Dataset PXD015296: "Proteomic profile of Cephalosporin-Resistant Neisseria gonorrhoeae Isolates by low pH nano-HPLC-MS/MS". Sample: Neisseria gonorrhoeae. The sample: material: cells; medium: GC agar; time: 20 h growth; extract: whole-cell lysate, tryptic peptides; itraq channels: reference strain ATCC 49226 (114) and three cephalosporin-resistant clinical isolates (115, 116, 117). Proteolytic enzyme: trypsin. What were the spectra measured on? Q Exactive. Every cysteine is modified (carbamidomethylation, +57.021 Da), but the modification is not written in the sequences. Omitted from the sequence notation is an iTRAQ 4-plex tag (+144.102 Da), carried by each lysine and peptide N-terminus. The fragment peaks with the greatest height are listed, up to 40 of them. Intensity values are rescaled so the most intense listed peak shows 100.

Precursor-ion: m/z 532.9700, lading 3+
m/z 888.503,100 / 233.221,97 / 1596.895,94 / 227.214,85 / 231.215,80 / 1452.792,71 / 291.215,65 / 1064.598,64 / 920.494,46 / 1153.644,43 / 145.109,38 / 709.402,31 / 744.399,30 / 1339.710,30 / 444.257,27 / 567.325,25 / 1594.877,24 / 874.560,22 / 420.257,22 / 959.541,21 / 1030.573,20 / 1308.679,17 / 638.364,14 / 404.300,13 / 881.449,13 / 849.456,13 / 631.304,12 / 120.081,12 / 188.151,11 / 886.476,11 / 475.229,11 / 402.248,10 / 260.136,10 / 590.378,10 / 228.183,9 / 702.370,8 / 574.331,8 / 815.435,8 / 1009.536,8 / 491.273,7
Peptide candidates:
  LADKGDAAFEK (confident, 99%)
Formula: C63[13C]9H117N16[15N]3O21; Theoretical neutral mass: 1595.8884 Da; Error: -0.2 ppm; Matched intensity: 46%; Backbone bonds with an ion: 8 of 10; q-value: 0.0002; Precursor neutral mass: 1595.888 Da
Annotation: {"immonium F": 120.081, "whole tag": 145.109, "y1": 291.215, "y2-H2O": 402.248, "y2": 420.257, "b3": 444.257, "y3": 567.325, "y4": 638.364, "y5": 709.402, "y7": 881.449, "b6": 888.503, "b7": 959.541, "b8": 1030.573, "y8": 1153.644, "y10": 1339.710, "precursor": 1596.895}